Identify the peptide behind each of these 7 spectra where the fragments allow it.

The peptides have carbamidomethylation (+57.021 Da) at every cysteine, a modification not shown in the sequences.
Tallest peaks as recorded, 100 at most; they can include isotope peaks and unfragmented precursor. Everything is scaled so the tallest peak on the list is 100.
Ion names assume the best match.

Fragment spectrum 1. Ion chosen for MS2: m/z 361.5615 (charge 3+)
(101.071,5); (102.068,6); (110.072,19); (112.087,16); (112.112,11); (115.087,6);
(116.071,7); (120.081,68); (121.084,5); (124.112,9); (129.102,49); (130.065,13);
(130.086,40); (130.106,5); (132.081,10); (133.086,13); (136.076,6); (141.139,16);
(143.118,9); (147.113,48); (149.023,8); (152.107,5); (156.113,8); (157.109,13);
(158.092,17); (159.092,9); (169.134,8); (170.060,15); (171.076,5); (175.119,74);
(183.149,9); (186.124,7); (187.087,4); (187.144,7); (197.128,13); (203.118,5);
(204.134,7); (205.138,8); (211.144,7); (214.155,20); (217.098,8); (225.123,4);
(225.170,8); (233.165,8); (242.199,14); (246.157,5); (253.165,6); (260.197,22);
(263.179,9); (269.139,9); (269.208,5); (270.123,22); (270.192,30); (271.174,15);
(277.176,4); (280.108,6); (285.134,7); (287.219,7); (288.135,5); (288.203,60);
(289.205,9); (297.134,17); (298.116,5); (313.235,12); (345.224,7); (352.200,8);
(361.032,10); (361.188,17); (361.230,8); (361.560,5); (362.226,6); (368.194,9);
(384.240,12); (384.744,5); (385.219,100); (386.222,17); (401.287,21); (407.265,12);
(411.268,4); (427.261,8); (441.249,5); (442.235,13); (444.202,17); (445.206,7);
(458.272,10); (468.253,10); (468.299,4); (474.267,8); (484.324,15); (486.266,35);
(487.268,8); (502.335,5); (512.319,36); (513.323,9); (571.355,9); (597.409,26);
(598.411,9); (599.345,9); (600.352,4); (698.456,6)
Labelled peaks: y1 at 147.113; y2 at 204.134; y7 at 599.345; b2 at 270.192; b3++ at 186.124; b4 at 484.324; b5++ at 271.174; y1-H2O at 129.102; y1-NH3 at 130.086; b2-NH3 at 253.165; a2 at 242.199; precursor+++ at 361.560; immonium R-NH3 at 112.087; y1-H2O isotope at 130.106; y7 isotope at 600.352
Match: RITIGAGPIGK, probability 0.40 or anything else, probability 0.60
Observed mass: 1081.663 Da

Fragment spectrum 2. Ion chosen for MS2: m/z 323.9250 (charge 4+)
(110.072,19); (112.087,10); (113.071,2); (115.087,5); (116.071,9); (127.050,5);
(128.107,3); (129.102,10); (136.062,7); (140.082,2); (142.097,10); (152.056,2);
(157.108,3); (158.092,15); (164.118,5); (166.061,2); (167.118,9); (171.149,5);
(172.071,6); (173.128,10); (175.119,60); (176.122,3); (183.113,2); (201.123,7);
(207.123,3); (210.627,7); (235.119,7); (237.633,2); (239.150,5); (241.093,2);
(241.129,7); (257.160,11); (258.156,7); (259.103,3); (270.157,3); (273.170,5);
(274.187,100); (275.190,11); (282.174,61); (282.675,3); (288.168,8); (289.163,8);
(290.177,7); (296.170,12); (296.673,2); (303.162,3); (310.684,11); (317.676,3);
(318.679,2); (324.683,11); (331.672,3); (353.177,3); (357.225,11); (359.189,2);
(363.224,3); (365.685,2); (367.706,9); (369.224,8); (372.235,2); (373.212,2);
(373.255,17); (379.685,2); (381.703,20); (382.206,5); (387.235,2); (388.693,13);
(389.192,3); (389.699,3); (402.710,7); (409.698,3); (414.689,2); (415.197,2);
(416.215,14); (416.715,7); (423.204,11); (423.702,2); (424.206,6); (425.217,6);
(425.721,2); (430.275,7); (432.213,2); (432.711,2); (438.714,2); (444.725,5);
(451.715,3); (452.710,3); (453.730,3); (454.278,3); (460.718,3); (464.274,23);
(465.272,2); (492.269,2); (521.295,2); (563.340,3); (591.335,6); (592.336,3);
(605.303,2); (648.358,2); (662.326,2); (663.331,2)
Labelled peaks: none
Match: unassigned
Observed mass: 1291.671 Da

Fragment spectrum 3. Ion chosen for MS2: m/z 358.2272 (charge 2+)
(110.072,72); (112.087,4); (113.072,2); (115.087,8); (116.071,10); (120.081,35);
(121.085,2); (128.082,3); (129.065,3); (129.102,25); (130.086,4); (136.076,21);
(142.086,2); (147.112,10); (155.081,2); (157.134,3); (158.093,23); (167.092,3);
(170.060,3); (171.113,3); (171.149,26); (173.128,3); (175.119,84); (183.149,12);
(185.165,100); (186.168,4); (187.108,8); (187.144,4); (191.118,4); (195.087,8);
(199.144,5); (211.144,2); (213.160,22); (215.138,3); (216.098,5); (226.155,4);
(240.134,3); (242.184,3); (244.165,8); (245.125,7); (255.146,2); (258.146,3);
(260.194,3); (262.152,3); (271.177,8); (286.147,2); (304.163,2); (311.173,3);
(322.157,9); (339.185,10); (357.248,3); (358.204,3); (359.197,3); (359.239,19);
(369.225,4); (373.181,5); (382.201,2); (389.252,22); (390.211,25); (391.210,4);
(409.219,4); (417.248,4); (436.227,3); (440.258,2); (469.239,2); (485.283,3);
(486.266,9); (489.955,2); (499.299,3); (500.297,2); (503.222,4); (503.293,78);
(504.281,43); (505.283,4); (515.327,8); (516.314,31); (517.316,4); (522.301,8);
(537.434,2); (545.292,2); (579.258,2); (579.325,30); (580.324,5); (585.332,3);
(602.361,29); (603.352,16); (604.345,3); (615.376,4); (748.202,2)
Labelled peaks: y1 at 175.119; y2 at 262.152; y4 at 390.211; y5 at 503.293; y6 at 602.361; b2 at 213.160; y1-NH3 at 158.093; y2-NH3 at 245.125; y4-NH3 at 373.181; y5-H2O at 485.283; y5-NH3 at 486.266; y6-NH3 at 585.332; a2 at 185.165; AG internal at 129.065; AGS internal at 216.098; immonium R-NH3 at 112.087; a2 isotope at 186.168
Match: IVLAGSR, probability 0.45 or IVLGSAR, probability 0.35 or anything else, probability 0.20
Another sequence also explains some of the peaks.
Observed mass: 714.440 Da

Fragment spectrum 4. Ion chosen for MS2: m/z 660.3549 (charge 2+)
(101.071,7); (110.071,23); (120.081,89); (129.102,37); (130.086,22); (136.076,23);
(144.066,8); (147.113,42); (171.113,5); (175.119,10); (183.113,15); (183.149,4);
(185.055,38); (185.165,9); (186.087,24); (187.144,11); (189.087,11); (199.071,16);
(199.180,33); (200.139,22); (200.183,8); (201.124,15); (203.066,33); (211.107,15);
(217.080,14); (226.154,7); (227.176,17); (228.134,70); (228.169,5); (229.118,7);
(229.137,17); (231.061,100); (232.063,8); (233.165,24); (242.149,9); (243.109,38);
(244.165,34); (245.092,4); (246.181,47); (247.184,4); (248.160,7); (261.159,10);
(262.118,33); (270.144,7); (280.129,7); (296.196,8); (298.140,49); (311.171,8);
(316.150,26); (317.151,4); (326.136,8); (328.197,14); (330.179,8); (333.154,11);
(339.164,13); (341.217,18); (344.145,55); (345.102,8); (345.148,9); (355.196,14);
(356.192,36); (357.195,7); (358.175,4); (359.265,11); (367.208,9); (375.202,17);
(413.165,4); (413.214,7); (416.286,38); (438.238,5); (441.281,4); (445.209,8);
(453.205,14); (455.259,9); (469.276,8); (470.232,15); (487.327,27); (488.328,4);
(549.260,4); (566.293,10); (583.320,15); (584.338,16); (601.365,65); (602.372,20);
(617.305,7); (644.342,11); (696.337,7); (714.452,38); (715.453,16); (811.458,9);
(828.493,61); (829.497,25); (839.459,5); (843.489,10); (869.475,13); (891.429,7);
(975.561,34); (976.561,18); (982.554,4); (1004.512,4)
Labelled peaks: y1 at 147.113; y2 at 246.181; y3 at 359.265; y4 at 416.286; y5 at 487.327; y6 at 601.365; y7 at 714.452; y8 at 828.493; y9 at 975.561; b2 at 231.061; b3 at 344.145; y1-H2O at 129.102; y1-NH3 at 130.086; y2-H2O at 228.169; y6-NH3 at 584.338; b3-H2O at 326.136; a2 at 203.066; a3 at 316.150; GI internal at 171.113; NA internal at 186.087; NI-CO internal at 200.139; DL-CO internal at 201.124; NI internal at 228.134; DL internal at 229.118; LF-CO internal at 233.165; AGI internal at 242.149; NAG internal at 243.109; LF internal at 261.159; FN internal at 262.118; AGIV internal at 341.217; INAG internal at 356.192; LFN internal at 375.202; NINA internal at 413.214; immonium F at 120.081; NI internal isotope at 229.137; b2 isotope at 232.063; y2 isotope at 247.184; a3 isotope at 317.151; b3 isotope at 345.148; INAG internal isotope at 357.195; y5 isotope at 488.328; y6 isotope at 602.372; y7 isotope at 715.453; y8 isotope at 829.497; y9 isotope at 976.561
Match: DDLFNINAGIVK at M+1, probability 0.90
Observed mass: 1318.695 Da (M+1 peak); Order taken from the database: none

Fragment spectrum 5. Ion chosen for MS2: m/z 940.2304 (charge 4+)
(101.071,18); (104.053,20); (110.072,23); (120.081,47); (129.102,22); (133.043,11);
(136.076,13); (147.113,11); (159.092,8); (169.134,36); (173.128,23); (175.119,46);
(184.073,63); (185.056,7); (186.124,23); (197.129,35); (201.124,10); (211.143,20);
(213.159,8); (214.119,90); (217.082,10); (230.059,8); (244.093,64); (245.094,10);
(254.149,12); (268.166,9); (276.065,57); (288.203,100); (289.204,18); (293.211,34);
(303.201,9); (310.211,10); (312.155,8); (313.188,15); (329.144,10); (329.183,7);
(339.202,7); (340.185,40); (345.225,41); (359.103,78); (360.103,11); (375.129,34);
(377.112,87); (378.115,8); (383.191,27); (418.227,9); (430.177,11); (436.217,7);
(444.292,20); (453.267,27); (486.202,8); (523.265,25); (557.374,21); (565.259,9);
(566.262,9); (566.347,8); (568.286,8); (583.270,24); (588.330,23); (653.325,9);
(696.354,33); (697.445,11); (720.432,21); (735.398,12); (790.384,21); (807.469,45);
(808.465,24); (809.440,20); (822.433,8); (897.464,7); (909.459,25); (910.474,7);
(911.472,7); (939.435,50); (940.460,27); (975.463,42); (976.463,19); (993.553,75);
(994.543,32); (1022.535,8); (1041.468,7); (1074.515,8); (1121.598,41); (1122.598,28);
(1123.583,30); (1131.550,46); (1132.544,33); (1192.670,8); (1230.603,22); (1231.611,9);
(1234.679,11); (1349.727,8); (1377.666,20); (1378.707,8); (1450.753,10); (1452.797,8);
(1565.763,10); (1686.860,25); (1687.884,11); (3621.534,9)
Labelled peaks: none
Match: none found
Observed mass: 3756.892 Da

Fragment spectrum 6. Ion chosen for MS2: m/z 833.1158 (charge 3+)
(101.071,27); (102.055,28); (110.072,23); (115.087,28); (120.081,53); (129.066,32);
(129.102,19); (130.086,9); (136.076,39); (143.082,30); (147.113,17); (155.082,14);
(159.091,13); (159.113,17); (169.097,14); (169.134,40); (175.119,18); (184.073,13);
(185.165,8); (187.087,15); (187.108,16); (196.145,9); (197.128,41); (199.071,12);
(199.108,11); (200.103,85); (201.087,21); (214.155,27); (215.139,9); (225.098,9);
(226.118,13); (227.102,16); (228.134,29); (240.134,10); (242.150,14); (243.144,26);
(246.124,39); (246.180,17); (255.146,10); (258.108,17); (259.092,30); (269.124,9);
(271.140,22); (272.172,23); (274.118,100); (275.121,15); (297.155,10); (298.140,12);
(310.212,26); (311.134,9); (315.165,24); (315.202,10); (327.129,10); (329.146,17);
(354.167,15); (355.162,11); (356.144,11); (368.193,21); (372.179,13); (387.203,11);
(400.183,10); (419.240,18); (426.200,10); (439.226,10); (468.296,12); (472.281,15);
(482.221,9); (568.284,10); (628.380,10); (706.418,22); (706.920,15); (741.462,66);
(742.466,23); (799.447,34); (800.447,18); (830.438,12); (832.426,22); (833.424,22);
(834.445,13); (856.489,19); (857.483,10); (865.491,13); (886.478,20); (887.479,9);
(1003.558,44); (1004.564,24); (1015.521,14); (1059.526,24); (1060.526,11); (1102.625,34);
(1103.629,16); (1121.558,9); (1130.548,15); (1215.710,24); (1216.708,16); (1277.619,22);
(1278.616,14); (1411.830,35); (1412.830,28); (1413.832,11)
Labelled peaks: none
Match: no confident match
Observed mass: 2496.326 Da

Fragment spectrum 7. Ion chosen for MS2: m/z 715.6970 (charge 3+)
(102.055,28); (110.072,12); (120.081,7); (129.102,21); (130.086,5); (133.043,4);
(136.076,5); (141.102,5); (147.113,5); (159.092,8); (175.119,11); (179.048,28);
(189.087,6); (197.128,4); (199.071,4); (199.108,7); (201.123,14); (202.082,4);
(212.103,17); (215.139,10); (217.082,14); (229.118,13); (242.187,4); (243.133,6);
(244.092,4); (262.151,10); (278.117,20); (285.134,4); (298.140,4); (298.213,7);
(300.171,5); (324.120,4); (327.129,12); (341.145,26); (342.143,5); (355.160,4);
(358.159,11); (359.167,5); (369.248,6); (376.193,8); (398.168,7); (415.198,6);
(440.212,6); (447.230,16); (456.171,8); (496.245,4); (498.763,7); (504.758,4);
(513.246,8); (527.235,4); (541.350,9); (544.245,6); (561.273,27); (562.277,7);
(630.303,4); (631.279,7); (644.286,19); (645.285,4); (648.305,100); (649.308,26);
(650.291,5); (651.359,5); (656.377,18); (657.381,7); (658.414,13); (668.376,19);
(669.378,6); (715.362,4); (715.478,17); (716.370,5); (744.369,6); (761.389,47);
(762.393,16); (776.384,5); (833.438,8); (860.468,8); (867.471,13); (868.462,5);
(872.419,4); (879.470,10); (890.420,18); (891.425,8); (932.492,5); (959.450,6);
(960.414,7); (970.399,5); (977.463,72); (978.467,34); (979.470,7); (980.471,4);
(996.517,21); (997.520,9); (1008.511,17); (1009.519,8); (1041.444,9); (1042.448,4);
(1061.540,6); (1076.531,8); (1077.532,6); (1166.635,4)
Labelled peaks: none
Match: not identified
Observed mass: 2144.069 Da

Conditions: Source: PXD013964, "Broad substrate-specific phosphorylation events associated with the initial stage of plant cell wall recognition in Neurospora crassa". Sampled organism(s): Neurospora crassa. Sample details: strain: FGSC 2489; genotype: wild type; medium: Vogel's salts, pre-grown on 2% sucrose; treatment: glucomannodextrins; dose: 2 mM; time: 2 minute. Proteins were subjected to digestion with trypsin. Data were collected on Q Exactive.